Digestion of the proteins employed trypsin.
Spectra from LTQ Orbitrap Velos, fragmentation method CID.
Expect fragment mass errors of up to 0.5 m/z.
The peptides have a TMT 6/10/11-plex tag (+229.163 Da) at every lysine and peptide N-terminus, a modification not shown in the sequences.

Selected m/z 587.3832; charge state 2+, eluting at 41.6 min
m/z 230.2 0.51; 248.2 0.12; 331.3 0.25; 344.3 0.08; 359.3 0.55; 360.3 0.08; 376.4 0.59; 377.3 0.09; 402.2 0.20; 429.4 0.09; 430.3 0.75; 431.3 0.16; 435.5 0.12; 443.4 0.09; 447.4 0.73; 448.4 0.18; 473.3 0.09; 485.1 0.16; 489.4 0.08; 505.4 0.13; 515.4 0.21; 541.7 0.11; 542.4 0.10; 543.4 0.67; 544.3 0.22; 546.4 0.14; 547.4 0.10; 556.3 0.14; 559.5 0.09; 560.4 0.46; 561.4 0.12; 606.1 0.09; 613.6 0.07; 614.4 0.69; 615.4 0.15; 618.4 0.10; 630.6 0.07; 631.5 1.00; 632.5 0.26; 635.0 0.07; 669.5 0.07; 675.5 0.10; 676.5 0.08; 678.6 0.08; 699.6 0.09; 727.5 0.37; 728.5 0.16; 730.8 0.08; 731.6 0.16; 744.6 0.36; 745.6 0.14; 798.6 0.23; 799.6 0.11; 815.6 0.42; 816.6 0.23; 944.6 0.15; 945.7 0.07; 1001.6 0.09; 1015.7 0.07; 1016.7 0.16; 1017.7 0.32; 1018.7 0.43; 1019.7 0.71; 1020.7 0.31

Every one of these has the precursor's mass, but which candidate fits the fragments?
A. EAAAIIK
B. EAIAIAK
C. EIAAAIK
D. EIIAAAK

The answer is B. The counts of b and y ions that match are 7 for A, 12 for B, 9 for C and 6 for D.

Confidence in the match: confident
Matched peaks: y1 at 376.4, y2 at 447.4, y3 at 560.4, y4 at 631.5, y5 at 744.6, y6 at 815.6, b1 at 359.3, b2 at 430.3, b3 at 543.4, b4 at 614.4, b5 at 727.5, b6 at 798.6, y2-H2O at 429.4, y3-H2O at 542.4, y4-H2O at 613.6, a1 at 331.3, a2 at 402.2, a3 at 515.4, b1 13C at 360.3, y1 13C at 377.3, b2 13C at 431.3, y2 13C at 448.4, b3 13C at 544.3, y3 13C at 561.4, b4 13C at 615.4, y4 13C at 632.5, b5 13C at 728.5, y5 13C at 745.6, b6 13C at 799.6, y6 13C at 816.6